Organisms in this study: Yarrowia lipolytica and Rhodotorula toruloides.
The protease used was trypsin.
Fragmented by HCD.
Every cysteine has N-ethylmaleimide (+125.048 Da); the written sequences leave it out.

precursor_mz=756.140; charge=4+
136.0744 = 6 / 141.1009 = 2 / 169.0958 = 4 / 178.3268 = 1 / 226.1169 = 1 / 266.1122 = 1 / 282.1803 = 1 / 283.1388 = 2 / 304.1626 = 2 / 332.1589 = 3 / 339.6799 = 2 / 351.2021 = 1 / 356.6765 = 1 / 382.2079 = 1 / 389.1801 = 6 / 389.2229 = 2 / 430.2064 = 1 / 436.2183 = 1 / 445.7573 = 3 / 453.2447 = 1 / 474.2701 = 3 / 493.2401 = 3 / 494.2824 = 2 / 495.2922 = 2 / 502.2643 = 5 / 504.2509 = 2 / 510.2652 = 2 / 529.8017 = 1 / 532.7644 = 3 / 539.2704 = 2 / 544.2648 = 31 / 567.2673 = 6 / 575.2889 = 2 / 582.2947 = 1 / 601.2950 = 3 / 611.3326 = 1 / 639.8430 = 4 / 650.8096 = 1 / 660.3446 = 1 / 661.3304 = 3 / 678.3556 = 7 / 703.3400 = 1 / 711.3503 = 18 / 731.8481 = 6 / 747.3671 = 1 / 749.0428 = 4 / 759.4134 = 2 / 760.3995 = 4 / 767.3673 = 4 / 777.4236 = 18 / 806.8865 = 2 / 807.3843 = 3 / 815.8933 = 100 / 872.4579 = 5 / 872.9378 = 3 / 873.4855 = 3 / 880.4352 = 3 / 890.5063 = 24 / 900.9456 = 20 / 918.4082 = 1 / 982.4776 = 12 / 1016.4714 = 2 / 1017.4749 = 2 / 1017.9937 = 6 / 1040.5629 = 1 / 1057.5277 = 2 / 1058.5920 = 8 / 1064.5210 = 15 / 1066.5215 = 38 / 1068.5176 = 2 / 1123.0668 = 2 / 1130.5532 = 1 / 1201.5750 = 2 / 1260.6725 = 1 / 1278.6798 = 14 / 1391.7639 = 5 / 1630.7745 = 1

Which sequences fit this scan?
QGPLGGPAVLPAYGLPAGGFHPSPAHAASNGR - secure

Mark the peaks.
136.0744 immonium Y
141.1009 int(PA-CO)
169.0958 int(PA)
226.1169 int(GPA)
266.1122 b3-NH3+
282.1803 int(LPA)
283.1388 b3+
332.1589 int(PAY)
356.6765 y7++
389.1801 int(PAYG)
430.2064 int(PAGGF)
436.2183 b5-NH3+
453.2447 b5+
493.2401 b6-NH3+
502.2643 int(PAYGL)
504.2509 y5+
510.2652 b6+
532.7644 y11++
544.2648 y17+++
567.2673 int(PAGGFH)
575.2889 y6+
601.2950 y12++
660.3446 b8-H2O+
661.3304 b8-NH3+
678.3556 b8+
703.3400 y14++
711.3503 y22+++
731.8481 y15++
749.0428 y23+++
759.4134 b9-H2O+
760.3995 b9-NH3+
767.3673 y16++
777.4236 b9+
806.8865 y17-H2O++
807.3843 y17-NH3++
815.8933 y17++
873.4855 b10-NH3+
880.4352 y9+
890.5063 b10+
900.9456 y19++
982.4776 y20++
1017.9937 y21++
1058.5920 b12+
1064.5210 y11+
1066.5215 y22++
1123.0668 y23++
1201.5750 y12+
1260.6725 b14-H2O+
1278.6798 b14+
1391.7639 b15+
1630.7745 y17+

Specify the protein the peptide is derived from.
5'-3' exoribonuclease 1 (RHTO0S_03e09362g, A0A061ALG1, Rhodotorula toruloides), residues 1327 to 1358 (shared; other genes: 2).

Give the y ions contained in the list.
y5, y6, y7, y9, y11, y12, y14, y15, y16, y17, y19, y20, y21, y22 and y23.

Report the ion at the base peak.
That's y17++ at m/z 815.8933, in other words the last 17 residues (PAGGFHPSPAHAASNGR), charge 2+.

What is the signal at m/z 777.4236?
m/z 777.4236 is assigned as b9+, that is, the first 9 residues (QGPLGGPAV), charge 1+.